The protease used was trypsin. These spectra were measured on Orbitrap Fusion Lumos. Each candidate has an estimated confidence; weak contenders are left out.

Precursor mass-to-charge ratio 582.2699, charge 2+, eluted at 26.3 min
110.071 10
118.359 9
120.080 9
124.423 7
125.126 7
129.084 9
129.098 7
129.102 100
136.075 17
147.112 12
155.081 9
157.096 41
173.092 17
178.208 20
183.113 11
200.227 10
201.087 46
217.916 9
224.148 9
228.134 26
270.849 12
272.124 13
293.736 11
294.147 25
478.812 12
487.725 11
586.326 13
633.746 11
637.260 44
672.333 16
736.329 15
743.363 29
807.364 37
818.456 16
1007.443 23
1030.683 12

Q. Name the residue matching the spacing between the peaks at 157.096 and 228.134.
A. gap=71.038; residue=alanine (A); residue mass=71.037

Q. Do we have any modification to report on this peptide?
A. Yes, oxidation on M10.

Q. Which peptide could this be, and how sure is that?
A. GVAEAVNNDM(ox)K
Estimated confidence: secure, 99%

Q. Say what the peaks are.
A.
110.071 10 ?
118.359 9 ?
120.080 9 ?
124.423 7 ?
125.126 7 ?
129.084 9 ?
129.098 7 ?
129.102 100 a2
136.075 17 ?
147.112 12 y1
155.081 9 ?
157.096 41 b2
173.092 17 internal-AE-CO
178.208 20 ?
183.113 11 ?
200.227 10 ?
201.087 46 internal-AE
217.916 9 ?
224.148 9 ?
228.134 26 b3
270.849 12 ?
272.124 13 internal-AEA
293.736 11 ?
294.147 25 y2
478.812 12 ?
487.725 11 ?
586.326 13 ?
633.746 11 ?
637.260 44 y5
672.333 16 y6-CH4SO
736.329 15 y6
743.363 29 y7-CH4SO
807.364 37 y7
818.456 16 ?
1007.443 23 y9
1030.683 12 ?

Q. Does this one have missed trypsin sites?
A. None.

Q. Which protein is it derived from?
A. ATP synthase subunit delta (atpH, A5FL33), residues 22 to 32.

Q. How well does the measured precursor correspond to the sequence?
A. The error is -3.1 ppm relative to the theoretical m/z of 582.2717.